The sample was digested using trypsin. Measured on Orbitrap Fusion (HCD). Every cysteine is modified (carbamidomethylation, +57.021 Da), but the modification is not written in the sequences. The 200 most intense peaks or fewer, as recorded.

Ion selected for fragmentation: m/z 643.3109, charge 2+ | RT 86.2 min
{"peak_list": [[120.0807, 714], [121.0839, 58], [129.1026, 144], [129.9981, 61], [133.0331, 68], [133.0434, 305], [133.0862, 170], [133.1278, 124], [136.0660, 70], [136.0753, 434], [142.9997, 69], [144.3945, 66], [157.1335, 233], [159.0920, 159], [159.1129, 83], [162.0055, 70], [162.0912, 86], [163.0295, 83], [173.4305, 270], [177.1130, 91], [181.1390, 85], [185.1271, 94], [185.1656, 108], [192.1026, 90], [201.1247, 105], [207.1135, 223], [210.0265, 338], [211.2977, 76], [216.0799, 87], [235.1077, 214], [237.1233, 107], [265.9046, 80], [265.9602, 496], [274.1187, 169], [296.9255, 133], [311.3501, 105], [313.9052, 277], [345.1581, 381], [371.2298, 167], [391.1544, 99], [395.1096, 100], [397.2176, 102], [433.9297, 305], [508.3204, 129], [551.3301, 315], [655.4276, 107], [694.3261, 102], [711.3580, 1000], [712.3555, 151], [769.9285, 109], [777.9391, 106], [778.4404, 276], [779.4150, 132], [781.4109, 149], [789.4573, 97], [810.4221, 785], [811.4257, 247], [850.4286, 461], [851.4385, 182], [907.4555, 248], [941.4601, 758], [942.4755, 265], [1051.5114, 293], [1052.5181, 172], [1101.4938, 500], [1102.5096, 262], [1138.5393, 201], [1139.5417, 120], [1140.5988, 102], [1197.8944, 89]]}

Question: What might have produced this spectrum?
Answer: ALCMVCGAEIR(+6)
Confidence: 99%
Not ruled out: none

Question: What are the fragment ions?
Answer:
133.04,Imm-C(cam)
157.13,a2
181.14,y1
185.13,b2
345.16,b3
551.33,y5
694.33,y6-NH3
711.36,y6
712.36,y6 M+1
810.42,y7
811.43,y7 M+1
941.46,y8
1101.49,y9

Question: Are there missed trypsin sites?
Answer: No missed sites.